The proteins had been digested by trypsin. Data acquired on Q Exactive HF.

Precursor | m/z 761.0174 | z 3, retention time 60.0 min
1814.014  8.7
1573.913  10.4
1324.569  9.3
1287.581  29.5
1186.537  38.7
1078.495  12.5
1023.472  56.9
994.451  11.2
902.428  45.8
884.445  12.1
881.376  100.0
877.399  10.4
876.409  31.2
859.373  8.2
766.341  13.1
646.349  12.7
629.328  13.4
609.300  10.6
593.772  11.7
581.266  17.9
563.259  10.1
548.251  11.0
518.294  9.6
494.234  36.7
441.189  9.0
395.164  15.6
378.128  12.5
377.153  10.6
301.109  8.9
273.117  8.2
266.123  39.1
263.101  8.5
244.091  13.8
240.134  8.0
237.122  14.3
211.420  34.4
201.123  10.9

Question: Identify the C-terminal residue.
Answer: Lysine [K].

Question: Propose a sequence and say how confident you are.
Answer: HQEVSGQDLTYFDDQKNEK
How sure: high, 99%

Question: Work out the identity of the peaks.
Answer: 244.091 = internal QD | 263.101 = internal FD | 266.123 = b2 | 273.117 = internal SGQ | 377.153 = b3-H2O | 378.128 = internal FDD | 395.164 = b3 | 441.189 = b8++ | 494.234 = b4 | 518.294 = y4 | 548.251 = b10++ | 563.259 = b5-H2O | 581.266 = b5 | 593.772 = y9++ | 629.328 = y5-NH3 | 646.349 = y5 | 766.341 = b7 | 859.373 = y7-NH3 | 876.409 = y7 | 881.376 = b8 | 994.451 = b9 | 1023.472 = y8 | 1078.495 = b10-NH3 | 1186.537 = y9 | 1287.581 = y10

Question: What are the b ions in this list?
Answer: b2, b3, b4, b5, b7, b8, b9 and b10.

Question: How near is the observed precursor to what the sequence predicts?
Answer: m/z (calc) = 761.0171; error = +0.4 ppm.

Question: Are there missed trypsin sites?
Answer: The missed-cleavage count is 1, with no cut after K16.

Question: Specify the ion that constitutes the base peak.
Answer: The peak at m/z 881.376 comes from b8, that is, the first 8 residues (HQEVSGQD), charge 1+.